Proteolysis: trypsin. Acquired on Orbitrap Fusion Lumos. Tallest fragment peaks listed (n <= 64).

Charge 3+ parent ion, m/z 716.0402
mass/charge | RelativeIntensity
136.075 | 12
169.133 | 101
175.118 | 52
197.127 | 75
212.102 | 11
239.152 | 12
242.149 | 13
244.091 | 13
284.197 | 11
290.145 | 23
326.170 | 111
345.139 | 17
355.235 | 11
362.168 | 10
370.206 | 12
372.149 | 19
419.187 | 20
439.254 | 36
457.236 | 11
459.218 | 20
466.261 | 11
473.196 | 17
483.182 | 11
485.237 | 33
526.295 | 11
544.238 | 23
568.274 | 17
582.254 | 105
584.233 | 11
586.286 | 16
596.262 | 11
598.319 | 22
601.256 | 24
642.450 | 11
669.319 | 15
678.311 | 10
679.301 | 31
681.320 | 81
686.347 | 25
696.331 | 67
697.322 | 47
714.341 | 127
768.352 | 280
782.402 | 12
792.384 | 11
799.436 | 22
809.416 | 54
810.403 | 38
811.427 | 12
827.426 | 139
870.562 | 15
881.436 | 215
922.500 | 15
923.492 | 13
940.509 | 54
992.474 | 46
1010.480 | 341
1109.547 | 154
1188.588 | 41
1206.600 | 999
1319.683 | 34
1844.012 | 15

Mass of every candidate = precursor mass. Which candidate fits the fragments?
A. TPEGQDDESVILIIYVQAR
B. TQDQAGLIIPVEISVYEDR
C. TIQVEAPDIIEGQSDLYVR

TQDQAGLIIPVEISVYEDR, labeled B. The number of matched b and y ions is 1 for A, 18 for B and 1 for C.

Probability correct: 99%
Annotation: Imm-Y 136.075 | internal-PV-CO 169.133 | y1 175.118 | internal-PV 197.127 | b2-H2O 212.102 | internal-AGL 242.149 | internal-QD 244.091 | internal-GLI 284.197 | y2 290.145 | internal-PVE 326.170 | b3 345.139 | internal-AGLI 355.235 | internal-QAGL 370.206 | internal-QDQ 372.149 | y3 419.187 | internal-IPVE 439.254 | b4 473.196 | b5 544.238 | y4 582.254 | b6-NH3 584.233 | b6 601.256 | y5 681.320 | a7 686.347 | b7-H2O 696.331 | b7-NH3 697.322 | b7 714.341 | y6 768.352 | a8 799.436 | b8-H2O 809.416 | b8-NH3 810.403 | b8 827.426 | y7 881.436 | b9-H2O 922.500 | b9 940.509 | y8-H2O 992.474 | y8 1010.480 | y9 1109.547 | y10-H2O 1188.588 | y10 1206.600 | y11 1319.683